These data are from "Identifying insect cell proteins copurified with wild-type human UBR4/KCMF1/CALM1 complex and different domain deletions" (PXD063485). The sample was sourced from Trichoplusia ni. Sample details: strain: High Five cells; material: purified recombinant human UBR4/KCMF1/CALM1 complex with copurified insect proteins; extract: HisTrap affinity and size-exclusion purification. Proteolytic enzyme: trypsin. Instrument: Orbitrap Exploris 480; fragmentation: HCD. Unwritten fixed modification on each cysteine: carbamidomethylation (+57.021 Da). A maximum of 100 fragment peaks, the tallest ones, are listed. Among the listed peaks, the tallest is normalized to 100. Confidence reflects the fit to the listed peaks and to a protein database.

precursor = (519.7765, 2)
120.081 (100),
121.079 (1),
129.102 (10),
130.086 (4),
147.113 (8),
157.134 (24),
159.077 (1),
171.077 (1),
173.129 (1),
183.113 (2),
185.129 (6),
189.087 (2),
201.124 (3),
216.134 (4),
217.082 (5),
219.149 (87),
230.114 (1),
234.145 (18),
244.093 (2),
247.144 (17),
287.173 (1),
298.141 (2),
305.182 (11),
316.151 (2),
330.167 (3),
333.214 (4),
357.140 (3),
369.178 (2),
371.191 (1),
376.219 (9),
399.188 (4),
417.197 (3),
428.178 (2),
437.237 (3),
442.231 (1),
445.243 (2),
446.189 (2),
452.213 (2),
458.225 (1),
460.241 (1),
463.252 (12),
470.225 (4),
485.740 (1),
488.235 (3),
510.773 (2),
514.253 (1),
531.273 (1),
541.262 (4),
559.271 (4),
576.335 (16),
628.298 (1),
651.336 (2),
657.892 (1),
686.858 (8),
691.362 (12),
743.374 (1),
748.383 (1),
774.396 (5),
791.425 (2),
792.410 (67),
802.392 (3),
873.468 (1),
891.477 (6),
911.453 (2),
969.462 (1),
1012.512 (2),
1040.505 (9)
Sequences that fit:
- FVTDLSAASK, 99%
PTMs: none
Elemental formula: C46H75N11O16
Calculated mass: 1037.5393 Da
Precursor error: -0.8 ppm
Backbone bonds with an ion: 9 of 9
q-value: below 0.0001
Species: Trichoplusia ni
Peak assignments: 120.081 [immonium F], 129.102 [y1-H2O], 130.086 [y1-NH3], 147.113 [y1], 159.077 [internal SA], 173.129 [internal VT-CO], 183.113 [internal VT-H2O], 189.087 [internal TD-CO], 201.124 [internal VT], 216.134 [y2-H2O], 217.082 [internal TD], 219.149 [a2], 230.114 [internal SAA], 234.145 [y2], 247.144 [b2], 287.173 [y3-H2O], 298.141 [internal VTD-H2O], 305.182 [y3], 316.151 [internal VTD], 330.167 [internal TDL], 376.219 [y4], 417.197 [internal TDLS], 437.237 [y9-H2O²⁺], 445.243 [y5-H2O], 463.252 [y5], 510.773 [precursor-H2O²⁺], 576.335 [y6], 691.362 [y7], 774.396 [y8-H2O], 792.410 [y8], 873.468 [y9-H2O], 891.477 [y9]